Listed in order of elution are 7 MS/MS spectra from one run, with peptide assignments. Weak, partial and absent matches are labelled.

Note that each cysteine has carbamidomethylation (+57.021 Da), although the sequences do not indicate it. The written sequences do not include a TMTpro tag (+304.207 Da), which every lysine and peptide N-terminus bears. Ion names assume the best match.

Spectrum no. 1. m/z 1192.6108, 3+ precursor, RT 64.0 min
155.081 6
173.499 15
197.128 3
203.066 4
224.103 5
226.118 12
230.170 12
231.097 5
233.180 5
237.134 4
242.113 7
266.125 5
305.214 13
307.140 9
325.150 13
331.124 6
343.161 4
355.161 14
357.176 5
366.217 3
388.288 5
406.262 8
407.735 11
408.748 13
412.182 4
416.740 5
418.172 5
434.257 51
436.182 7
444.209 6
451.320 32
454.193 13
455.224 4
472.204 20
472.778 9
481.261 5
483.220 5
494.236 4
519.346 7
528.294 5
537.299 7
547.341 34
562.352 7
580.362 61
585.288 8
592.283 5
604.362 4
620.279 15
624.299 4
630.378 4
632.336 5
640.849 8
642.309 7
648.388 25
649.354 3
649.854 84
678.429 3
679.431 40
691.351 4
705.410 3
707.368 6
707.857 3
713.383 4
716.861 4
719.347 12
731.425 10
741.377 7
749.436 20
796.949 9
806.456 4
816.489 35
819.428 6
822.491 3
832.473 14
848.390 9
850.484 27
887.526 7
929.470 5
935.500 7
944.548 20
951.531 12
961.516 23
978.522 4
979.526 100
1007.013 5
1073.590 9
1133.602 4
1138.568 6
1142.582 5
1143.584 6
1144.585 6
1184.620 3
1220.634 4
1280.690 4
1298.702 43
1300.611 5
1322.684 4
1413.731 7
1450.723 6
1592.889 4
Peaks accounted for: [(451.320, "y1 +K"), (580.362, "y2 +E"), (679.431, "y3 +V"), (816.489, "y4 +H"), (408.748, "y4^2+"), (887.526, "y5 +A"), (944.548, "y6 +G"), (472.778, "y6^2+"), (1073.590, "y7 +E"), (537.299, "y7^2+"), (1298.702, "y9 +PQ"), (649.854, "y9^2+"), (1413.731, "y10 +D"), (707.368, "y10^2+"), (1007.013, "y16^2+"), (434.257, "b1 +E"), (547.341, "b2 +I"), (648.388, "b3 +T"), (749.436, "b4 +T"), (850.484, "b5 +T"), (979.526, "b6 +E"), (1133.602, "b8 +PG"), (1220.634, "b9 +S"), (1450.723, "b11 +TE"), (562.352, "y2-H2O"), (528.294, "y7-H2O^2+"), (1184.620, "y8-NH3"), (1280.690, "y9-H2O"), (640.849, "y9-H2O^2+"), (819.428, "y12-NH3^2+"), (630.378, "b3-H2O"), (731.425, "b4-H2O"), (832.473, "b5-H2O"), (961.516, "b6-H2O"), (406.262, "a1"), (519.346, "a2"), (822.491, "a5"), (951.531, "a6"), (155.081, "internal PG"), (203.066, "internal SD"), (224.103, "internal PGS-H2O"), (226.118, "internal PQ"), (231.097, "internal TE"), (237.134, "internal HV"), (242.113, "internal PGS"), (266.125, "internal GAH"), (331.124, "internal SDQ"), (343.161, "internal PGST"), (355.161, "internal PQE"), (357.176, "internal DQL"), (412.182, "internal PQEG"), (444.209, "internal SDQL"), (472.204, "internal DQLD"), (483.220, "internal PQEGA"), (585.288, "internal PGSTEI"), (620.279, "internal PQEGAH"), (305.214, "tag ion")]
Likeliest peptide: EITTTEPGSTEIGVSDQLDPQEGAHVEK [0.99]
Modifications: only the fixed ones
Monoisotopic mass: 3574.8136 Da
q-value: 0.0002

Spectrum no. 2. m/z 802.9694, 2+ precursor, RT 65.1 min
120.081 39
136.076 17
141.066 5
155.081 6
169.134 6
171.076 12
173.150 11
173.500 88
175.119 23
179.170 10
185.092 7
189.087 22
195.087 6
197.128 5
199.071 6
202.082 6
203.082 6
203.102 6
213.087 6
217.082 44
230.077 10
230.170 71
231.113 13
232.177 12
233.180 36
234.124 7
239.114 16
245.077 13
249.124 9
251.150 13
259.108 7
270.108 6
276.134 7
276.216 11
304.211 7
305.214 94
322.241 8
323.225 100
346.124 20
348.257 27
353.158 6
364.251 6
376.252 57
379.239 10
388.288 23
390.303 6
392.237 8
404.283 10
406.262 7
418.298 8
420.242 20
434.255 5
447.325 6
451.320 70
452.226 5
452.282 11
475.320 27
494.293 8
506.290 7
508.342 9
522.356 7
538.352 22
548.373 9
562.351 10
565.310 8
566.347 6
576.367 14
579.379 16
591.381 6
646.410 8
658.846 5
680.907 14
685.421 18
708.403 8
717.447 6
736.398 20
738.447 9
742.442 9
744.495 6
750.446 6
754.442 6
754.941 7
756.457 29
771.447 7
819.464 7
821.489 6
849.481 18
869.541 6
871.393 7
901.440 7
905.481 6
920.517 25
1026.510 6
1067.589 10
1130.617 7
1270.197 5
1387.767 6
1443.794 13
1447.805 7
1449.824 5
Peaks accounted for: [(451.320, "y1 +K"), (538.352, "y2 +S"), (685.421, "y3 +F"), (756.457, "y4 +A"), (869.541, "y5 +I"), (1130.617, "y7 +TC"), (376.252, "b1 +A"), (475.320, "b2 +V"), (576.367, "b3 +T"), (736.398, "b4 +C"), (849.481, "b5 +I"), (920.517, "b6 +A"), (1067.589, "b7 +F"), (738.447, "y4-H2O"), (506.290, "y6-H2O^2+"), (348.257, "a1"), (447.325, "a2"), (548.373, "a3"), (708.403, "a4"), (821.489, "a5"), (120.081, "immonium F"), (305.214, "tag ion")]
Likeliest peptide: AVTCIAFSK [0.99]
Modifications: only the fixed ones
Monoisotopic mass: 1603.9253 Da
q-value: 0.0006

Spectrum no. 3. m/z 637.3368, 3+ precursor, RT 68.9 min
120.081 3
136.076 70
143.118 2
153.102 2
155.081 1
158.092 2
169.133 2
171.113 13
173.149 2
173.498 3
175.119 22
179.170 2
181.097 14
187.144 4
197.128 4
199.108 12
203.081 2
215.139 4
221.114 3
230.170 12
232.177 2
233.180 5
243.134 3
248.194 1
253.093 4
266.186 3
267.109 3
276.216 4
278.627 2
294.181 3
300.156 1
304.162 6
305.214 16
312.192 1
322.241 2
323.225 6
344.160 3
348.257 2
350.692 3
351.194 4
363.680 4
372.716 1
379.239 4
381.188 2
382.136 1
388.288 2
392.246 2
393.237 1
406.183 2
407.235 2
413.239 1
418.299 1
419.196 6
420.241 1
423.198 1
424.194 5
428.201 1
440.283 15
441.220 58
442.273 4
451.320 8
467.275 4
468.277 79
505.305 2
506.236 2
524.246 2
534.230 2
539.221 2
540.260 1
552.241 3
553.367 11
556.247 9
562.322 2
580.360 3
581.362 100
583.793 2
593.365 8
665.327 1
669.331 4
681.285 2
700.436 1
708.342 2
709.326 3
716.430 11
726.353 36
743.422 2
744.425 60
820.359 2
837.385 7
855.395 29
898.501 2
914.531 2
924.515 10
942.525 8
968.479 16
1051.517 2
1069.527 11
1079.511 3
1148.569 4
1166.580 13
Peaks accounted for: [(175.119, "y1 +R"), (304.162, "y2 +E"), (441.220, "y3 +H"), (221.114, "y3^2+"), (556.247, "y4 +D"), (278.627, "y4^2+"), (669.331, "y5 +L"), (726.353, "y6 +G"), (363.680, "y6^2+"), (855.395, "y7 +E"), (428.201, "y7^2+"), (968.479, "y8 +I"), (1069.527, "y9 +T"), (1166.580, "y10 +P"), (583.793, "y10^2+"), (665.327, "y11^2+ +Y"), (468.277, "b1 +Y"), (581.362, "b2 +I"), (744.425, "b3 +Y"), (942.525, "b5 +PT"), (158.092, "y1-NH3"), (424.194, "y3-NH3"), (539.221, "y4-NH3"), (708.342, "y6-H2O"), (709.326, "y6-NH3"), (837.385, "y7-H2O"), (419.196, "y7-H2O^2+"), (1051.517, "y9-H2O"), (1148.569, "y10-H2O"), (924.515, "b5-H2O"), (440.283, "a1"), (553.367, "a2"), (716.430, "a3"), (914.531, "a5"), (143.118, "internal GL-CO"), (171.113, "internal GL"), (181.097, "internal PT-H2O"), (187.144, "internal TI-CO"), (197.128, "internal TI-H2O"), (199.108, "internal PT"), (215.139, "internal TI"), (243.134, "internal IE"), (253.093, "internal DH"), (267.109, "internal HE"), (294.181, "internal PTI-H2O"), (300.156, "internal IEG"), (312.192, "internal PTI"), (382.136, "internal DHE"), (413.239, "internal IEGL"), (423.198, "internal GLDH"), (136.076, "immonium Y"), (305.214, "tag ion")]
Likeliest peptide: YIYPTIEGLDHER [0.99]
Modifications: only the fixed ones
Monoisotopic mass: 1908.9906 Da
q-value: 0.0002

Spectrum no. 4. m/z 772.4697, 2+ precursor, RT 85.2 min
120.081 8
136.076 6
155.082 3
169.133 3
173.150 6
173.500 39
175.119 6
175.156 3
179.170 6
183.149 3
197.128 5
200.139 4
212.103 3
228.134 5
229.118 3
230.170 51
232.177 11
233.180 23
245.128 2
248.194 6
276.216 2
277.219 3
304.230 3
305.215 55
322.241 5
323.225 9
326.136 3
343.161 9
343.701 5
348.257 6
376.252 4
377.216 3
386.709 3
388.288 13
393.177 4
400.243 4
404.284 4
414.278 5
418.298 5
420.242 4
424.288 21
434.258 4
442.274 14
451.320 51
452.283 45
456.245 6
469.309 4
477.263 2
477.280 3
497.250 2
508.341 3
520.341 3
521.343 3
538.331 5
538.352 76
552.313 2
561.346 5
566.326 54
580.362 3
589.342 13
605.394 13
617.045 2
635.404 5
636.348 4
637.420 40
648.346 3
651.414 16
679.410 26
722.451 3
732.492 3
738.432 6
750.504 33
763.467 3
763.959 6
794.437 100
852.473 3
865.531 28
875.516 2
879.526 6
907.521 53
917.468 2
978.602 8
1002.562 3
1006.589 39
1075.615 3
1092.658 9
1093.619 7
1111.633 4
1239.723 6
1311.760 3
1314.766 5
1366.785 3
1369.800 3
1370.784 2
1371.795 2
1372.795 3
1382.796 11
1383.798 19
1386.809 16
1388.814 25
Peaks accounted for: [(451.320, "y1 +K"), (538.352, "y2 +S"), (637.420, "y3 +V"), (750.504, "y4 +L"), (865.531, "y5 +D"), (1092.658, "y7 +NI"), (452.283, "b1 +F"), (566.326, "b2 +N"), (679.410, "b3 +I"), (794.437, "b4 +D"), (907.521, "b5 +L"), (1006.589, "b6 +V"), (1093.619, "b7 +S"), (520.341, "y2-H2O"), (732.492, "y4-H2O"), (1075.615, "b7-H2O"), (424.288, "a1"), (538.331, "a2"), (651.414, "a3"), (879.526, "a5"), (763.467, "p-H2O^2+"), (763.959, "p-NH3^2+"), (200.139, "internal NI-CO"), (228.134, "internal NI"), (229.118, "internal ID"), (343.161, "internal NID"), (456.245, "internal NIDL"), (120.081, "immonium F"), (305.215, "tag ion")]
Likeliest peptide: FNIDLVSK [0.99]
Modifications: only the fixed ones
Monoisotopic mass: 1542.9267 Da
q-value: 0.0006

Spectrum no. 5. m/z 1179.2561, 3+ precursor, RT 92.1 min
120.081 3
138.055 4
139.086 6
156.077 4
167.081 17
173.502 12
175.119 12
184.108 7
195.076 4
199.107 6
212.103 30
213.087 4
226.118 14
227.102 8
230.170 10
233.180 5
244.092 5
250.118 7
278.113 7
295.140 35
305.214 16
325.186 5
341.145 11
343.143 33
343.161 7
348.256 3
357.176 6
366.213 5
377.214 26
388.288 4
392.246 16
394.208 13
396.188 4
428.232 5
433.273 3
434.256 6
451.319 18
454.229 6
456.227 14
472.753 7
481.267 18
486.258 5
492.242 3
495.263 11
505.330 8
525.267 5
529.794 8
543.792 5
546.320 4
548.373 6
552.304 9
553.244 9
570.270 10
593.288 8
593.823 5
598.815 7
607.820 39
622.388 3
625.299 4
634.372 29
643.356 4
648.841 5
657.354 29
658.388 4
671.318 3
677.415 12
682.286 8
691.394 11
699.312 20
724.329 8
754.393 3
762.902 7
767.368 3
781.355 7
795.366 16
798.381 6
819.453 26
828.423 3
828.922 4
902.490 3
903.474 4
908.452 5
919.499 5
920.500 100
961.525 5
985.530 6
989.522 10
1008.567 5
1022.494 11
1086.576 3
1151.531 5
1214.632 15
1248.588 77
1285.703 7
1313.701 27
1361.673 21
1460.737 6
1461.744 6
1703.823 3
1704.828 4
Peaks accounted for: [(175.119, "y1 +R"), (377.214, "y3 +TT"), (492.242, "y4 +D"), (593.288, "y5 +T"), (724.329, "y6 +M"), (795.366, "y7 +A"), (908.452, "y8 +L"), (1022.494, "y9 +N"), (1151.531, "y10 +E"), (1248.588, "y11 +P"), (1361.673, "y12 +I"), (1460.737, "y13 +V"), (1703.823, "y15 +NE"), (392.246, "b1 +S"), (505.330, "b2 +L"), (634.372, "b3 +E"), (691.394, "b4 +G"), (819.453, "b5 +Q"), (902.490, "b6-CH4SO"), (989.522, "b7-CH4SO"), (1086.576, "b8-CH4SO"), (1214.632, "b9-CH4SO"), (1313.701, "b10-CH4SO"), (325.186, "internal PQV"), (341.145, "internal PEN"), (343.143, "internal PNM"), (343.161, "internal NEV"), (357.176, "internal LNE"), (454.229, "internal IPEN"), (456.227, "internal PNML"), (525.267, "internal PENLA"), (570.270, "internal PNMLN"), (699.312, "internal PNMLNE"), (305.214, "tag ion"), (1461.744, "y13 isotope"), (1704.828, "y15 isotope")]
Likeliest peptide: SLEGQM[Oxidation]SPQVPNMLNEVIPENLAMTDTTR [0.75]; or SLEGQMSPQVPNM[Oxidation]LNEVIPENLAMTDTTR [0.25]

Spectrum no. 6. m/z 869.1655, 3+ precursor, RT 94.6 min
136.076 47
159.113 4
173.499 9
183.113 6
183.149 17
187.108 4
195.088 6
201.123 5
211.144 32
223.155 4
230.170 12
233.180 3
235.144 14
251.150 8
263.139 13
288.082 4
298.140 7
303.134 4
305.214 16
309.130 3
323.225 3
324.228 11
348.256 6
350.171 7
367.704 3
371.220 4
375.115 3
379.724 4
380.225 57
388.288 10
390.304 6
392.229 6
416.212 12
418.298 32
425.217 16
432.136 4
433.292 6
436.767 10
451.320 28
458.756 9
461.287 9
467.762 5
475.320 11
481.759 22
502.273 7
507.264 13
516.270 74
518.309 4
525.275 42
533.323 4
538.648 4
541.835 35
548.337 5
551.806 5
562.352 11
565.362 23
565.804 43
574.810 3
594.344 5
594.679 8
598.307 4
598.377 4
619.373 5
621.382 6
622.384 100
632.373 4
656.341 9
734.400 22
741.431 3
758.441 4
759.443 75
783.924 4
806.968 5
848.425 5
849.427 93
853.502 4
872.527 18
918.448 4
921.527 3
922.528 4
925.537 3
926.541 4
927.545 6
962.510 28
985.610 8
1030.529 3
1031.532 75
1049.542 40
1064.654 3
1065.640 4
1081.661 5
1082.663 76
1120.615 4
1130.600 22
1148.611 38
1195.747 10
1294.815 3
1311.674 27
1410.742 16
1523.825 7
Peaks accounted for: [(451.320, "y1 +K"), (565.362, "y2 +N"), (622.384, "y3 +G"), (759.443, "y4 +H"), (380.225, "y4^2+"), (872.527, "y5 +I"), (436.767, "y5^2+"), (985.610, "y6 +L"), (1082.663, "y7 +P"), (541.835, "y7^2+"), (1195.747, "y8 +I"), (598.377, "y8^2+"), (1294.815, "y9 +V"), (418.298, "b1 +L"), (475.320, "b2 +G"), (562.352, "b3 +S"), (619.373, "b4 +G"), (734.400, "b5 +D"), (849.427, "b6 +D"), (962.510, "b7 +I"), (1049.542, "b8 +S"), (1148.611, "b9 +V"), (1311.674, "b10 +Y"), (1410.742, "b11 +V"), (1523.825, "b12 +I"), (548.337, "y2-NH3"), (741.431, "y4-H2O"), (1065.640, "y7-NH3"), (533.323, "y7-NH3^2+"), (927.545, "y14-H2O^2+"), (1031.532, "b8-H2O"), (1130.600, "b9-H2O"), (390.304, "a1"), (1120.615, "a9"), (159.113, "internal SV-CO"), (183.113, "internal IS-H2O"), (183.149, "internal IP-CO"), (187.108, "internal SV"), (195.088, "internal HG"), (201.123, "internal IS"), (211.144, "internal IP"), (223.155, "internal IH-CO"), (235.144, "internal VY-CO"), (251.150, "internal IH"), (263.139, "internal VY"), (288.082, "internal GDD"), (309.130, "internal HGN"), (324.228, "internal IPL"), (350.171, "internal SVY"), (375.115, "internal SGDD"), (461.287, "internal PLIH"), (518.309, "internal PLIHG"), (136.076, "immonium Y"), (305.214, "tag ion")]
Likeliest peptide: LGSGDDISVYVIPLIHGNK [0.99]
Modifications: only the fixed ones
Monoisotopic mass: 2604.4772 Da
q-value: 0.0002

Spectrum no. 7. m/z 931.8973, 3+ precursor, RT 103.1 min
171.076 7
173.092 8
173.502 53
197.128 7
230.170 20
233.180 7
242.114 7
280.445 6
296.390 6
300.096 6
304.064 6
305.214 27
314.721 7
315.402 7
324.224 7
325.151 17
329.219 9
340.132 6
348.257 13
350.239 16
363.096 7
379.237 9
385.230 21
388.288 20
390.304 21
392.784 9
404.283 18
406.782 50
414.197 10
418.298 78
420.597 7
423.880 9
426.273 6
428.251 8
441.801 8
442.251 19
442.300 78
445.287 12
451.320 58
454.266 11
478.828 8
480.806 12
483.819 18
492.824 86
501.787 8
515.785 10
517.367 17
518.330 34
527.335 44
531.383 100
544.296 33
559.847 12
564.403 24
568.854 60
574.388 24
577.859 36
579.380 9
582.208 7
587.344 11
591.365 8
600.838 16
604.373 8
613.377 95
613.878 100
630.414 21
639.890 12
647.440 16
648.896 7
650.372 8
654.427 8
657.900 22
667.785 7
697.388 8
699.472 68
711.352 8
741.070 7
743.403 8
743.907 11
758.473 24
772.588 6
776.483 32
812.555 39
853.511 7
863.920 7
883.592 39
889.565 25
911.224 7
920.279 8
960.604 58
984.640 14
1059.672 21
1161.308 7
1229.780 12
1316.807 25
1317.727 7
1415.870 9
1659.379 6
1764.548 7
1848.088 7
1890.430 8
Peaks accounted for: [(451.320, "y1 +K"), (564.403, "y2 +I"), (418.298, "b1 +I"), (531.383, "b2 +I"), (699.472, "b4 +PA"), (812.555, "b5 +I"), (883.592, "b6 +A"), (984.640, "b7 +T"), (647.440, "y3-CH4SO"), (776.483, "y4-CH4SO"), (889.565, "y5-CH4SO"), (960.604, "y6-CH4SO"), (1059.672, "y7-CH4SO"), (1229.780, "y9-CH4SO"), (1316.807, "y10-CH4SO"), (1415.870, "y11-CH4SO"), (390.304, "a1"), (454.266, "internal PAIAT"), (305.214, "tag ion")]
Likeliest peptide: IIPAIATSTAAVSGLVALEM[Oxidation]IK [0.90]
Modifications: oxidation on M20
Monoisotopic mass: 2792.6582 Da
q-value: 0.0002

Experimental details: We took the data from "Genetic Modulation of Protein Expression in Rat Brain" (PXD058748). Sample: Rattus norvegicus. Conditions of this sample: material: whole brain. The peptides come from proteins digested with trypsin. Spectra were acquired by HCD fragmentation; the instrument was Orbitrap Fusion.